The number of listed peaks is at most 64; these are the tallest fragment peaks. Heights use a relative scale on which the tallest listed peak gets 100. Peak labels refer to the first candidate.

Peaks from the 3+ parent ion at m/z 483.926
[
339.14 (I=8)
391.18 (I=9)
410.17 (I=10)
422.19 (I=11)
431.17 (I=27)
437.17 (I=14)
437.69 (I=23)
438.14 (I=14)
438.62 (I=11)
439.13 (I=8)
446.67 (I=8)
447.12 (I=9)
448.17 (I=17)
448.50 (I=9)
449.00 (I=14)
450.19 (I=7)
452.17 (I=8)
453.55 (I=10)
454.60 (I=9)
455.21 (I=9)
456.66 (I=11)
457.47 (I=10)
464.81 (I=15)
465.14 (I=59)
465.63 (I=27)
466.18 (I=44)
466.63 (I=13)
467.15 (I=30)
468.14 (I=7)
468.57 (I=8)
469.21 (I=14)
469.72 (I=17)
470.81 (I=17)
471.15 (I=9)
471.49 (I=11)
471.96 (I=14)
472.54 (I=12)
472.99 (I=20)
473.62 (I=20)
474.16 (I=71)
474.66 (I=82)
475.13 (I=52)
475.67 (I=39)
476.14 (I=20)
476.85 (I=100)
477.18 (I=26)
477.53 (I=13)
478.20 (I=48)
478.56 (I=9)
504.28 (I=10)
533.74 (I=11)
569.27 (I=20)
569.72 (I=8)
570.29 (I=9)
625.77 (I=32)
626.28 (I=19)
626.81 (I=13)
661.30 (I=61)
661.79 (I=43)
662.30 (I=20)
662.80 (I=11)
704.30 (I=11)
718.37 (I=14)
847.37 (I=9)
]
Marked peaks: y4 at 504.28; y6 at 718.37; y8++ at 469.72; y10++ at 533.74; y11++ at 569.72; y12++ at 625.77; y13++ at 661.30; b5 at 455.21; b9 at 847.37; b10++ at 474.16; parent-H2O+++ at 478.20
Candidates:
1. KALAAGGYDVDKNK [99%]
PTMs: none
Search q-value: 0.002
Observed mass: 1448.756 Da
Order taken from the database: G7-Y8, D11-K14

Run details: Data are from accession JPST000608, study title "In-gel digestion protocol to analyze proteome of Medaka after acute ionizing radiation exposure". Sample conditions: organism: Oryzias latipes (Medaka); genotype: wild type. Proteolysis was carried out with trypsin. Fragment masses are of low resolution, good to about 0.5 m/z.